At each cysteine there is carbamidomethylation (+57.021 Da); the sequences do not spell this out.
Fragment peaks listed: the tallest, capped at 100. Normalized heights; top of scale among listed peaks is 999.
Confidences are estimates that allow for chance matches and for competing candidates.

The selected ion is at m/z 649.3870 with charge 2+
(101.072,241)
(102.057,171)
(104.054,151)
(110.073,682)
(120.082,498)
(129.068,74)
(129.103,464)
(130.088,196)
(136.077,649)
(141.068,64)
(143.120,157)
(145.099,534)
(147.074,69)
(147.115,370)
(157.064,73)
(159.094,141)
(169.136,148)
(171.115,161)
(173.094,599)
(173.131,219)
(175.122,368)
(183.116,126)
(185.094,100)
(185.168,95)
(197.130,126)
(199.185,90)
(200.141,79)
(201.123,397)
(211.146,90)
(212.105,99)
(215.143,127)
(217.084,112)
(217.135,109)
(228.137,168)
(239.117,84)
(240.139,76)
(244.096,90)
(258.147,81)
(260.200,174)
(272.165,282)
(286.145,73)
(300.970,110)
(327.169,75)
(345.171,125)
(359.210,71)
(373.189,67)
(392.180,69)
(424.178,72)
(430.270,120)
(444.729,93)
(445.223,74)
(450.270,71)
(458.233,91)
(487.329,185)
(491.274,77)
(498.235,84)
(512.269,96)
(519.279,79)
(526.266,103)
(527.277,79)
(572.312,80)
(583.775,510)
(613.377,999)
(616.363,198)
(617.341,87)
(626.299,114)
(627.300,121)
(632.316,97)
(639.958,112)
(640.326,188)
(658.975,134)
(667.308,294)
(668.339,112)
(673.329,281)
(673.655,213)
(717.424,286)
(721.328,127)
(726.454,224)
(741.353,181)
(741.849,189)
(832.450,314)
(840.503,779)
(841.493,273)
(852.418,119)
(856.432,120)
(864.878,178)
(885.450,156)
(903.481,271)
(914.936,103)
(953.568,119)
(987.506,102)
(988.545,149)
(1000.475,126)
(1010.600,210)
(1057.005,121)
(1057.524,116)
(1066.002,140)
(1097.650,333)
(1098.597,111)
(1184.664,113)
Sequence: LSSGINLPLLDR (near certain, 99%)
Molecular formula: C57H100N16O18
Explained intensity: 23%
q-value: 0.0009
Protein's organism: Homo sapiens
Measured neutral mass: 1296.759 Da
Order not fixed by the main ion series: P8-D11
Fragment matches:
175.122,y1
613.377,y5
726.454,y6
840.503,y7
953.568,y8
1010.600,y9
1097.650,y10
1184.664,y11
201.123,b2
345.171,b4
572.312,b6
183.116,b2-H2O
327.169,b4-H2O
173.131,a2
258.147,internal SGI

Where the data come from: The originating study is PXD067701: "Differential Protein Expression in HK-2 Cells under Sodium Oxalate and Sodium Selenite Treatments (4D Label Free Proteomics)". Sample origin: Homo sapiens. Experimental condition: strain: HK-2; material: cells; treatment: sodium oxalate. The enzyme used for digestion was trypsin. Fragmentation was carried out by HCD, with Q Exactive as the instrument.